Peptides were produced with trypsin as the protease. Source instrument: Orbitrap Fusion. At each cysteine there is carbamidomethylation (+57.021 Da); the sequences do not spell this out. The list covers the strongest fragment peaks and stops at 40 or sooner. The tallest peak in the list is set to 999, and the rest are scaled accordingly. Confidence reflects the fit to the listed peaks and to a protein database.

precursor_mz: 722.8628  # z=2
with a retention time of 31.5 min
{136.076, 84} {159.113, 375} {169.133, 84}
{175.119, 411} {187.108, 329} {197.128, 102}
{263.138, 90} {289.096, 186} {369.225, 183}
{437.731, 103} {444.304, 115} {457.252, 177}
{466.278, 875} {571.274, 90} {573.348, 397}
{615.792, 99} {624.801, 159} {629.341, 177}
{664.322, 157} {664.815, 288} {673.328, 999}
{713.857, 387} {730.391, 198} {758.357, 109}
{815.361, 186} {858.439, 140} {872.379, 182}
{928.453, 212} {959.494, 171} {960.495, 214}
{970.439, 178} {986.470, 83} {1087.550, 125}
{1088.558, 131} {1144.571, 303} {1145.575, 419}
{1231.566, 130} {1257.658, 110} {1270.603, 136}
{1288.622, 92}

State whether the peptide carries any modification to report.
No, there is none to report.

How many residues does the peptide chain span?
Number of residues: 12.

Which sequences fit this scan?
#1 VPSASEWDELRR [high, 99%]

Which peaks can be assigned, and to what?
169.133 [a2], 175.119 [y1], 197.128 [b2], 437.731 [y6^2+], 444.304 [y3], 571.274 [b6], 573.348 [y4], 615.792 [y10-H2O^2+], 624.801 [y10^2+], 664.322 [y11-H2O^2+], 664.815 [y11-NH3^2+], 673.328 [y11^2+], 713.857 [prec-H2O^2+], 872.379 [b8], 986.470 [y7-NH3], 1231.566 [y10-NH3], 1270.603 [b11]

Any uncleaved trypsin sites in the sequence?
Total missed: 1 (after R11).